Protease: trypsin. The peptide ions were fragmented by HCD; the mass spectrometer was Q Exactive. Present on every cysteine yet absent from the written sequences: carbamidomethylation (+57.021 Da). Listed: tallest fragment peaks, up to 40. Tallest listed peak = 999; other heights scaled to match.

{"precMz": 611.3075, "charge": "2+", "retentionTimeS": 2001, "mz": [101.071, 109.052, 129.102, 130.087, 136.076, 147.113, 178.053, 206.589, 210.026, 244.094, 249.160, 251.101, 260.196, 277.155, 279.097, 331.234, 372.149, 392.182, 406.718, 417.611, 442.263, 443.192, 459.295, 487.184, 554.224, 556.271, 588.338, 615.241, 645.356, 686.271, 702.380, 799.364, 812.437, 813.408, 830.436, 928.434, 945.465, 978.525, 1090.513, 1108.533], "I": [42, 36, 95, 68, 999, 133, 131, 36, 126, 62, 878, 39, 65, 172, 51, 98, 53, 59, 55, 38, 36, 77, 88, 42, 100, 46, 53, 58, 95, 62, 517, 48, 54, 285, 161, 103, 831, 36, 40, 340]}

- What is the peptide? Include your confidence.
  IYDQGGEQALK (confident)

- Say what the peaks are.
  - Q immonium, 101.071
- y1-H2O, 129.102
- y1-NH3, 130.087
- Y immonium, 136.076
- y1, 147.113
- internal DQ, 244.094
- a2, 249.160
- internal YD-CO, 251.101
- y2, 260.196
- b2, 277.155
- internal YD, 279.097
- y3, 331.234
- internal QGGE, 372.149
- b3, 392.182
- y8-H2O++, 406.718
- y4-NH3, 442.263
- y4, 459.295
- y5, 588.338
- y6, 645.356
- y7, 702.380
- y8-H2O, 812.437
- y8-NH3, 813.408
- y8, 830.436
- y9-NH3, 928.434
- y9, 945.465
- y10-H2O, 1090.513
- y10, 1108.533